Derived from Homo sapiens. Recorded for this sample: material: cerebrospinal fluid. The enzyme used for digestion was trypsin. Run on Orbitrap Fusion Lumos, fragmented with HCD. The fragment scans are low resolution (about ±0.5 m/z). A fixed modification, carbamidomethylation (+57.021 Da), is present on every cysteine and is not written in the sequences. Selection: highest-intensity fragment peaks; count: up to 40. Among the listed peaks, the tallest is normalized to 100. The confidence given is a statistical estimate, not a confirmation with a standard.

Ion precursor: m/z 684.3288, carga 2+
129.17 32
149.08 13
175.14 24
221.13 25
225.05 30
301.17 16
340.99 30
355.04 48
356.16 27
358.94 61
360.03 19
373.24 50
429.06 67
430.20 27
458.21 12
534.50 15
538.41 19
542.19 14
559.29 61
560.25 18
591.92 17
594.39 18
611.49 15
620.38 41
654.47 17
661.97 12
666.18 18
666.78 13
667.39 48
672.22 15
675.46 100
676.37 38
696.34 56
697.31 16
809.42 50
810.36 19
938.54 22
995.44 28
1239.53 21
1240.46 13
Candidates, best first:
1) KGDQ(deam)ELHGEPTR, probability 99%
Formula: C56H90N18O22
Theoretical neutral mass: 1366.6477 Da
Error: -3.4 ppm
Matched intensity: 52%
Backbone bonds with an ion: 8 of 11
Protein: Cell adhesion molecule 3 (CADM3, Q8N126)
Neutral mass: 1366.643 Da
Residues the ladder does not order: H7-E9, P10-T11
Identified fragments:
mz,ion
175.14,y1
301.17,b3
373.24,y3
430.20,b4
534.50,y9++
542.19,b5-NH3
559.29,y5 or b5
591.92,y10++
611.49,y11-H2O++
620.38,y11++
672.22,b6
675.46,prec-H2O++
696.34,y6
697.31,y6 13C
809.42,y7
810.36,y7 13C
938.54,y8
995.44,b9
1239.53,y11
1240.46,y11 13C